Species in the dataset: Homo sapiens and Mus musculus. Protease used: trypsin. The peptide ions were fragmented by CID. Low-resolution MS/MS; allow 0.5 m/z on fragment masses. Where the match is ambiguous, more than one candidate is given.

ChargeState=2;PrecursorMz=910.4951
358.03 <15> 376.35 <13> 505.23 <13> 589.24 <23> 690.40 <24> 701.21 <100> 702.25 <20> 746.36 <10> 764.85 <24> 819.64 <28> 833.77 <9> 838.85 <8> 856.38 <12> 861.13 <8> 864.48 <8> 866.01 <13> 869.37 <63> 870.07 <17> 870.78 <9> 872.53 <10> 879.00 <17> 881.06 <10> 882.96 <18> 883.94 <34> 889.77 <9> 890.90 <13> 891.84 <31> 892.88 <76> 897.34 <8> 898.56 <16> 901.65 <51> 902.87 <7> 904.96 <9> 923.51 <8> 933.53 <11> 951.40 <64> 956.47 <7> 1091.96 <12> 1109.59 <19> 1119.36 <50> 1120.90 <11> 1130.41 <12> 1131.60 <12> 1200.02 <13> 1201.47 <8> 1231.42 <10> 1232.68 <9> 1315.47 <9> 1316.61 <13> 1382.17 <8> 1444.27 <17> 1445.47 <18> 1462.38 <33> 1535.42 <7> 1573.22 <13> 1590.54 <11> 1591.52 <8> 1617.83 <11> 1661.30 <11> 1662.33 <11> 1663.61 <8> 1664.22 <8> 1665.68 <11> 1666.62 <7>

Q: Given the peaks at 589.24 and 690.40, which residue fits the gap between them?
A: They sit 101.16 apart, and that matches threonine (T) (residue mass 101.05).

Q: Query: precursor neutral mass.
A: Result 1818.976 Da; calc: (m/z − 1.00728) × 2.

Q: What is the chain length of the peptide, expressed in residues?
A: 14 amino acid residues.

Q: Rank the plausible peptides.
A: [TMT6plex]-QGSSTSSSPAPVEK[TMT6plex]
Confidence in the match: 0.99

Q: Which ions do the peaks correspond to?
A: y1 (376.35); y2 (505.23); y4 (701.21); y6 (869.37); y7 (956.47); y9 (1130.41); y10 (1231.42); y13 (1462.38); b1 (358.03); b4 (589.24); b5 (690.40); b7 (864.48); b8 (951.40); b10 (1119.36); b12 (1315.47); prec-H2O^2 (901.65); y4 isotope (702.25)

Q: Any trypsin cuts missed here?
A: None were missed.